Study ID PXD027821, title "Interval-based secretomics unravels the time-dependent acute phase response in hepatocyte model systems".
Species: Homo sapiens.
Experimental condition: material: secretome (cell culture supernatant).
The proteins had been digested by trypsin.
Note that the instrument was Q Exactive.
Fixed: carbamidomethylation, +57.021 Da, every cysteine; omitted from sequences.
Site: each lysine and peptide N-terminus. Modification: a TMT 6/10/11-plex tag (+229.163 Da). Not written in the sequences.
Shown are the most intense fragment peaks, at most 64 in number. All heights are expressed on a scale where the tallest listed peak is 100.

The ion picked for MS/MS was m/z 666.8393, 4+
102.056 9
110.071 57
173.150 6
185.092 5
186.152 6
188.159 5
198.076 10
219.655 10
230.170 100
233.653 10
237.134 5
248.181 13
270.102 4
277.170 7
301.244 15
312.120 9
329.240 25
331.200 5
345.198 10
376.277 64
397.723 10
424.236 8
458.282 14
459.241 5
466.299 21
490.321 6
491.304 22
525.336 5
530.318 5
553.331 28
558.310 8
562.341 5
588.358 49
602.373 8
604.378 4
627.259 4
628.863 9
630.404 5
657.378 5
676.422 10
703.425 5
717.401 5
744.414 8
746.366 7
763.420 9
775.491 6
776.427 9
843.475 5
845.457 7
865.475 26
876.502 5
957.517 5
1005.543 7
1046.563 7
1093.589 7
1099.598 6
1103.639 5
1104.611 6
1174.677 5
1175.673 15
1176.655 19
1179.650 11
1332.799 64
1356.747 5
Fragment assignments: 376.277 y1, 491.304 y2, 588.358 y3, 717.401 y4, 1046.563 y7, 329.240 b1, 466.299 b2, 233.653 b2^2, 553.331 b3, 277.170 b3^2, 397.723 b6^2, 865.475 b7, 1093.589 b9, 776.427 b6-H2O, 424.236 b7-H2O^2, 301.244 a1, 525.336 a3, 185.092 int. SP, 237.134 int. HV, 102.056 imm(E), 110.071 imm(H), 230.170 cleaved tag
Peptide call: VHSPSGAVEECHVSELEPDK - 99%
Calculated mass: 2663.3267 Da | Precursor error: +0.5 ppm | Share of listed intensity explained: 57% | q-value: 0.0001 | From protein: Filamin-B (FLNB, O75369) | Protein positions: 2323-2342 | Organism: Homo sapiens | Measured neutral mass: 2663.328 Da | Order taken from the database: P4-G6, V8-E9, E10-V13, S14-L16